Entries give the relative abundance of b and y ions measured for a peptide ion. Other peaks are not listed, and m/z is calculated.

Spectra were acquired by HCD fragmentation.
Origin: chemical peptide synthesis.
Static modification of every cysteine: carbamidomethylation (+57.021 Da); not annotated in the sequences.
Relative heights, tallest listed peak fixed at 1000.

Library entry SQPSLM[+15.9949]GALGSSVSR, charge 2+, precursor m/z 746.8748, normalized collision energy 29
639.330|1000 "y13^2"
1277.652|190 "y13"
833.448|150 "y9"
216.098|130 "b2"
592.305|110 "y6"
980.483|110 "y10"
705.389|70 "y7"
1093.567|40 "y11"
1180.599|40 "y12"
547.287|30 "y11^2"
448.251|20 "y4"
535.283|20 "y5"
776.426|20 "y8"
175.119|10 "y1"
262.151|10 "y2"

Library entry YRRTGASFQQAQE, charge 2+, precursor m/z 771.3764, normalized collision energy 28
697.850|1000 "b12^2"
633.821|310 "b11^2"
598.302|220 "b10^2"
534.273|190 "b9^2"
276.119|160 "y2"
689.845|140 "y12^2"
476.273|100 "b3"
347.156|90 "y3"
475.215|90 "y4"
603.273|90 "y5"
1066.480|70 "y10"

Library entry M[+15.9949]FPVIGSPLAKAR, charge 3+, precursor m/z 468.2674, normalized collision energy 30
554.846|1000 "y11^2"
799.478|900 "y8"
912.562|850 "y9"
655.425|620 "y6"
456.785|610 "y9^2"
328.216|540 "y6^2"
445.288|370 "y4"
295.111|290 "b2"
400.243|200 "y8^2"
506.319|170 "y10^2"
558.372|160 "y5"
742.457|150 "y7"
374.251|120 "y3"
1011.631|120 "y10"
371.732|110 "y7^2"
175.119|100 "y1"
246.156|70 "y2"
491.232|60 "b4"
628.380|50 "y12^2"
392.164|40 "b3"
223.148|20 "y4^2"
604.316|20 "b5"
661.338|20 "b6"

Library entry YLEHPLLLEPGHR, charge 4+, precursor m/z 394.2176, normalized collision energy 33
466.252|1000 "y4"
233.630|380 "y4^2"
369.199|350 "y3"
175.119|220 "y1"
467.250|210 "b12^3"
595.295|110 "y5"
312.178|100 "y2"
708.379|80 "y6"
866.477|70 "b7"
753.393|60 "b6"
543.256|50 "b4"
821.463|50 "y7"
156.593|30 "y2^2"
277.155|30 "b2"
377.200|10 "b6^2"
934.547|10 "y8"
1031.600|10 "y9"

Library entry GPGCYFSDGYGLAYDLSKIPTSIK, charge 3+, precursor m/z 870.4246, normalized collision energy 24
964.504|1000 "y18^2"
1038.038|1000 "y19^2"
1119.570|750 "y20^2"
372.134|500 "b4"
535.197|500 "b5"
545.329|500 "y5"
863.475|500 "y16^2"
873.540|250 "y8"
1228.096|250 "y22^2"

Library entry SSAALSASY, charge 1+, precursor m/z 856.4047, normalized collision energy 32
317.146|1000 "b4"
246.108|690 "b3"
269.113|320 "y2"
430.230|210 "b5"
182.081|140 "y1"
517.262|70 "b6"
588.299|70 "b7"
340.150|40 "y3"
611.304|40 "y6"

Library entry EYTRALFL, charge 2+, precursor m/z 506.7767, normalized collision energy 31
734.383|1000 "b6"
132.102|828 "y1"
279.170|828 "y2"
720.440|828 "y6"
881.452|569 "b7"
621.299|293 "b5"
550.262|138 "b4"
883.504|138 "y7"
619.393|121 "y5"
293.113|34 "b2"
311.153|17 "b5^2"

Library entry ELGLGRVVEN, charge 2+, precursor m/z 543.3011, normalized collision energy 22
843.468|1000 "y8"
673.363|830 "y6"
133.061|660 "y1"
262.103|480 "y2"
824.499|450 "b8"
953.541|400 "b9"
243.134|320 "b2"
422.238|240 "y8^2"
300.155|150 "b3"
413.239|120 "b4"
361.172|110 "y3"
786.447|110 "y7"
477.274|100 "b9^2"
478.780|70 "y9^2"
725.430|70 "b7"
393.727|40 "y7^2"
460.240|40 "y4"
616.341|40 "y5"
412.753|20 "b8^2"
470.261|20 "b5"
626.362|20 "b6"
956.552|20 "y9"

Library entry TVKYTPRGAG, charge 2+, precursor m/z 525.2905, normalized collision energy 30
425.233|1000 "y8^2"
721.363|860 "y7"
849.458|500 "y8"
558.299|370 "y6"
201.123|170 "b2"
457.252|150 "y5"
492.282|90 "b4"
474.767|70 "y9^2"
329.218|40 "b3"
423.745|20 "b7^2"
487.775|20 "b9^2"
593.329|20 "b5"
948.526|10 "y9"

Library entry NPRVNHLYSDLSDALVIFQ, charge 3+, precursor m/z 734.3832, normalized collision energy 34
791.884|1000 "b14^2"
756.365|630 "b13^2"
848.426|390 "b15^2"
598.794|180 "b10^2"
897.960|140 "b16^2"
147.076|110 "y1"
655.336|110 "b11^2"
294.145|80 "y2"
831.458|60 "b7"
698.852|50 "b12^2"
994.522|40 "b8"
718.374|30 "b6"
1196.581|30 "b10"
359.691|20 "b6^2"
416.233|20 "b7^2"
497.764|20 "b8^2"
541.281|20 "b9^2"
581.315|20 "b5"
995.523|20 "y17^2"

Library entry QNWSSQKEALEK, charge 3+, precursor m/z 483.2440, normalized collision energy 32
147.113|1000 "y1"
510.272|930 "y9^2"
589.319|760 "y5"
717.414|590 "y6"
460.277|510 "y4"
466.756|480 "y8^2"
276.155|420 "y2"
603.312|420 "y10^2"
389.239|290 "y3"
1019.537|270 "y9"
932.505|230 "y8"
359.211|140 "y6^2"
243.109|130 "b2"
845.473|70 "y7"
423.240|60 "y7^2"

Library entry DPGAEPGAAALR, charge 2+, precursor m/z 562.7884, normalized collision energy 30
655.389|1000 "y7"
470.188|290 "b5"
784.431|250 "y8"
341.146|230 "b4"
270.108|220 "b3"
912.490|150 "y10"
213.087|100 "b2"
328.198|90 "y7^2"
505.275|90 "y11^2"
855.468|80 "y9"
558.336|50 "y6"
175.119|30 "y1"
430.277|30 "y4"
359.240|20 "y3"
501.314|10 "y5"

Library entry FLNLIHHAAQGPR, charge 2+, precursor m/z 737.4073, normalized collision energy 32
873.444|1000 "y8"
736.385|610 "y7"
375.203|570 "b3"
986.528|380 "y9"
488.287|310 "b4"
437.226|300 "y8^2"
607.331|240 "y11^2"
599.326|230 "y6"
738.430|140 "b6"
528.289|120 "y5"
663.873|110 "y12^2"
1213.655|110 "y11"
493.768|100 "y9^2"
261.160|90 "b2"
550.310|80 "y10^2"
368.696|70 "y7^2"
1099.612|70 "y10"
329.193|60 "y3"
1017.563|50 "b9"

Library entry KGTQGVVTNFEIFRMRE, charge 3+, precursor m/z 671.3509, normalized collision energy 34
799.411|1000 "y13^2"
942.475|964 "y16^2"
721.366|619 "y11^2"
671.832|418 "y10^2"
186.124|400 "b2"
863.441|400 "y14^2"
913.965|291 "y15^2"
148.060|255 "y1"
426.231|236 "y6^2"
770.901|182 "y12^2"
854.946|182 "b15^2"
287.171|127 "b3"
571.320|127 "b6"
435.202|109 "y3"
415.230|91 "b4"
621.308|91 "y9^2"
670.388|73 "b7"
885.479|73 "b9"
304.162|55 "y2"
564.287|55 "y8^2"
851.456|55 "y6"
296.155|36 "y4^2"
490.753|36 "y7^2"
591.303|36 "y4"
516.777|18 "b10^2"
738.372|18 "y5"